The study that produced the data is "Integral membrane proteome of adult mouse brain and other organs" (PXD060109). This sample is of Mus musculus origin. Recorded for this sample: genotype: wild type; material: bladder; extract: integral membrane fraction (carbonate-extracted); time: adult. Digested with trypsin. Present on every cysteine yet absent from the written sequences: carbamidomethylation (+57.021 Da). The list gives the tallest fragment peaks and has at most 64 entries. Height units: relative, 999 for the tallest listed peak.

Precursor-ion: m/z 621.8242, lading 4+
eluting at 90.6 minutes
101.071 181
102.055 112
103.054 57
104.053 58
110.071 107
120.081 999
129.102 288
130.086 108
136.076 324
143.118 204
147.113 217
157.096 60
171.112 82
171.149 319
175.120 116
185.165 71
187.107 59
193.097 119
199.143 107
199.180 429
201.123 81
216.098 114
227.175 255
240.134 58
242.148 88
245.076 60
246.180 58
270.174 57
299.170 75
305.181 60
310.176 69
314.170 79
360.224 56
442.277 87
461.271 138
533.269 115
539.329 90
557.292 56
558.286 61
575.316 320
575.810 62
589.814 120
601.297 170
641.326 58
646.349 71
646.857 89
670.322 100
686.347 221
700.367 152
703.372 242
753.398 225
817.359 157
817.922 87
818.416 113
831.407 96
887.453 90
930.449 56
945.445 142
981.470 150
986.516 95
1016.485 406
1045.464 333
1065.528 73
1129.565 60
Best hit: VGIQTDEKGHILVDEFQNTNVK
Confidence: 0.99
PTMs: none | Elemental formula: C108H174N30O37 | Monoisotopic mass: 2483.2656 Da | Error: +0.8 ppm | Backbone bonds with an ion: 12 of 21 | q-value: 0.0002 | Protein: Glutathione reductase, mitochondrial (Gsr, P47791) | Protein positions: 325-346 | Organism: Mus musculus | Neutral mass: 2483.268 Da | Residues the ladder does not order: V1-G2, I3-H10, V13-D14
Identified fragments: 101.071 -> Imm-Q; 102.055 -> Imm-E; 110.071 -> Imm-H; 120.081 -> Imm-F; 129.102 -> a2; 130.086 -> y1-NH3; 147.113 -> y1; 157.096 -> b2; 246.180 -> y2; 299.170 -> int(GIQ); 360.224 -> y3; 461.271 -> y4; 533.269 -> b10++; 558.286 -> y5-NH3; 575.316 -> y5; 589.814 -> b11++; 646.349 -> b12++; 686.347 -> y6-NH3; 703.372 -> y6; 753.398 -> b14++; 817.922 -> b15++; 1065.528 -> b10